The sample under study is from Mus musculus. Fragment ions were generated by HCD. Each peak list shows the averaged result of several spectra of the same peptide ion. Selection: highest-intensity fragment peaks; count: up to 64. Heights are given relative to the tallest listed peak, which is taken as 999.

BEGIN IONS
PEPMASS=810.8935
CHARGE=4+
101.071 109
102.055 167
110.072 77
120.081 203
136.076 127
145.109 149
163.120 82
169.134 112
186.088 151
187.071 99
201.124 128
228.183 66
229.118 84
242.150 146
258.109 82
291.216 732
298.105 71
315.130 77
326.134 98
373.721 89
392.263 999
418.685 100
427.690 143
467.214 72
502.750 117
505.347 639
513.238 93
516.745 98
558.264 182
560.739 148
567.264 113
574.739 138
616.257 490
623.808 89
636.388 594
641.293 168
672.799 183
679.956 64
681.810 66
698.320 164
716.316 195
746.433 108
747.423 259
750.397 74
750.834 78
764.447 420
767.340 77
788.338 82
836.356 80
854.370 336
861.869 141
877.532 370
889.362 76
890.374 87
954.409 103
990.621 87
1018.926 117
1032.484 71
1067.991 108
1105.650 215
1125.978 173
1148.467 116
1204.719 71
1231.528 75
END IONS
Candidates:
#1 (itraq4)-AC(cam)HGAGSS(ph)PVTLSSGEGQEVDILQMLTK(itraq4) (confidence 0.75)
#2 (itraq4)-AC(cam)HGAGS(ph)SPVTLSSGEGQEVDILQMLTK(itraq4) (confidence 0.20)
These differ only in where the modification sits.
Species: Mus musculus
Identified fragments (first sequence): 101.071 imm Q; 102.055 imm E; 110.072 imm H; 145.109 intact tag; 186.088 GQ internal; 187.071 GE internal; 201.124 VT internal; 229.118 EV internal; 242.150 LQ internal; 258.109 QE internal; 291.216 y(1); 315.130 EGQ internal; 373.721 y(5)-18^2; 392.263 y(2); 427.690 b(8)-98^2; 505.347 y(3); 513.238 b(3); 574.739 b(10)^2; 616.257 b(11)-18^2; 636.388 y(4); 641.293 b(5); 672.799 b(12)-18^2; 681.810 b(12)^2; 698.320 b(6); 716.316 b(13)-18^2; 746.433 y(5)-18; 747.423 y(5)-17; 764.447 y(5); 767.340 b(7)-18; 788.338 b(15)-18^2; 854.370 b(8)-98; 861.869 b(16)^2; 877.532 y(6); 890.374 b(17)^2; 954.409 b(18)^2; 990.621 y(7); 1018.926 b(19)^2; 1105.650 y(8); 1125.978 b(21)^2; 1148.467 b(10); 1204.719 y(9)